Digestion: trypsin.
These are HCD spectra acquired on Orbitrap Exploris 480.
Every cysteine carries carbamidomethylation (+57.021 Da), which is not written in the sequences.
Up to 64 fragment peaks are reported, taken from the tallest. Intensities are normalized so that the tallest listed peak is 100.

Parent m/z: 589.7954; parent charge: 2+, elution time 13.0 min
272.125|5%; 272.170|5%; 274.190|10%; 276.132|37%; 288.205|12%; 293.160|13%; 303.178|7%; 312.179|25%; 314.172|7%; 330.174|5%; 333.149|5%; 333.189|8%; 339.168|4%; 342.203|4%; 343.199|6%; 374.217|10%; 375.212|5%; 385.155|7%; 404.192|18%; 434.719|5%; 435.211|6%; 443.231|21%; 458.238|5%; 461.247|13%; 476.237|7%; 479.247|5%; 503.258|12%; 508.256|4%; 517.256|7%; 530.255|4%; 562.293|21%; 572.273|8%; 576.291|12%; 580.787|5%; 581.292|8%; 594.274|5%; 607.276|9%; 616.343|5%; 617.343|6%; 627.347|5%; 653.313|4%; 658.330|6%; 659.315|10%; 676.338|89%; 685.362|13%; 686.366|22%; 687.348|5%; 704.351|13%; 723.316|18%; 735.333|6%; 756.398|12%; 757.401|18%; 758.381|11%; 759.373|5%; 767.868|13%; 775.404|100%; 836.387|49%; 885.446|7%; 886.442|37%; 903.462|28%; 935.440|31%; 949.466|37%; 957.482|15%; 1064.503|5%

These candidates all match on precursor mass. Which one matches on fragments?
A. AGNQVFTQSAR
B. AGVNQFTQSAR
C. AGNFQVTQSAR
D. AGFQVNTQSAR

D
Matched b and y fragment ions: 3 for A, 4 for B, 3 for C and 9 for D.

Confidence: fairly high
Annotation:
276.132: b3
333.189: y3
404.192: b4
443.231: y4-18
461.247: y4
503.258: b5
517.256: y9-17^2
562.293: y5
580.787: parent-18^2
581.292: parent-17^2
658.330: y6-18
659.315: y6-17
676.338: y6
757.401: y7-18
758.381: y7-17
775.404: y7
885.446: y8-18
886.442: y8-17
903.462: y8